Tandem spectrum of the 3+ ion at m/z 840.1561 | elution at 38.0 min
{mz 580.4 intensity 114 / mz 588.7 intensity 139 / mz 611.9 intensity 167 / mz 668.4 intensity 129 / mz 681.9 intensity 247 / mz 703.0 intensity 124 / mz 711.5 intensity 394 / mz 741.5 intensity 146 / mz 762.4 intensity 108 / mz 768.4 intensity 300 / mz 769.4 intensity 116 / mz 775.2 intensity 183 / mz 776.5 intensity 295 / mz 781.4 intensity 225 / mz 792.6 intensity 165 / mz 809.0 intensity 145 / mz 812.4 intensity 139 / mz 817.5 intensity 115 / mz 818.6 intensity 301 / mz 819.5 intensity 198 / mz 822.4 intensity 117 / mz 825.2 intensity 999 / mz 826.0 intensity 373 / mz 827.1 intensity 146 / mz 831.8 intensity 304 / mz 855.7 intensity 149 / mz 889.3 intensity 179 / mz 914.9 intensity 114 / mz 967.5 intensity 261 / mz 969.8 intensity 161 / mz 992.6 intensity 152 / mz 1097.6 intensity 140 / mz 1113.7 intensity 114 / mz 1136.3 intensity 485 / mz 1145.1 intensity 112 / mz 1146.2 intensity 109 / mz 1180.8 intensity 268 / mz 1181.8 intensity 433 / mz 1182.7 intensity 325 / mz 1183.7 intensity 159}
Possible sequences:
#1 [TMT6plex]-VQQALAEGAPK[TMT6plex]PEPEQVIR (high, 90%)
Modified residues: a TMT 6/10/11-plex tag on the N-terminus and a TMT 6/10/11-plex tag on K11
Elemental formula: C106[13C]8H190N28[15N]2O33
Precursor mass error: +5.7 ppm
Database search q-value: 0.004
Organism: Mus musculus
Observed mass: 2517.446 Da
Ion assignments: {"711.5": "y10++", "741.5": "y6", "776.5": "b11++", "825.2": "b12++", "967.5": "y8", "1097.6": "b9"}

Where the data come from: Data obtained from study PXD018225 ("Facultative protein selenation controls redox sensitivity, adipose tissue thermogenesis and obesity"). The sample derives from Mus musculus. Proteolytic enzyme: trypsin. Spectra from LTQ Orbitrap Velos, fragmentation method CID. Fragment tolerance: 0.5 m/z.